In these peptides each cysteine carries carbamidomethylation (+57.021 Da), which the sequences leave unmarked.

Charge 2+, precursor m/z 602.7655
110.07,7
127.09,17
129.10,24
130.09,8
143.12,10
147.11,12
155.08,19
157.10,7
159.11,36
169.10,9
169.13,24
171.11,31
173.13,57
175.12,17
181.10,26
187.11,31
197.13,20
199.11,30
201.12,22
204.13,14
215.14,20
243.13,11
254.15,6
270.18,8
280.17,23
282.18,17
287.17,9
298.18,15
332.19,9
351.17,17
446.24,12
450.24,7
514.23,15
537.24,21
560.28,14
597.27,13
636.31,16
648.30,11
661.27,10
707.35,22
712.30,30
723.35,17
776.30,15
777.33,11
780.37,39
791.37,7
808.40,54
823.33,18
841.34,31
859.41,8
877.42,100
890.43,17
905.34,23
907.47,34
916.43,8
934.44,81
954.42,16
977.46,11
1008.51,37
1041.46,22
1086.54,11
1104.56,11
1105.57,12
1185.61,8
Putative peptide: VSLEDM[Oxidation]YM[Oxidation]GK (confidence 0.99)
PTMs: oxidation on M6 and oxidation on M8 | Calculated monoisotopic mass: 1203.5152 Da | Explained intensity: 27% | Bonds covered: 8 of 9 | Protein: DnaJ homolog subfamily A member 2 (SFRICE015690.2, A0A2H1W8L9) | Protein positions: 117-126 | Measured neutral mass: 1203.516 Da | Residues whose order the peaks leave open: V1-S2
Fragment assignments:
- y1, 147.11
- y2, 204.13
- y3, 351.17
- y4, 514.23
- y5, 661.27
- y6, 776.30
- y7, 905.34
- b2, 187.11
- y1-H2O, 129.10
- y1-NH3, 130.09
- y3-CH4SO, 287.17
- y4-CH4SO, 450.24
- y5-CH4SO, 597.27
- y6-CH4SO, 712.30
- y7-CH4SO, 841.34
- y8-CH4SO, 954.42
- y9-CH4SO, 1041.46
- b2-H2O, 169.10
- b3-H2O, 282.18
- a2, 159.11

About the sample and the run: The study's record names Spodoptera frugiperda and Trichoplusia ni. Conditions of this sample: strain: Sf21; material: cells; extract: tryptic peptides, high pH reversed-phase prefractionated; method: MaxQuant Andromeda peak list, HCD FTMS. The protein sample was treated with trypsin for digestion. Peaks come from MaxQuant's processed lists, in which most multiply charged fragments are given as 1+.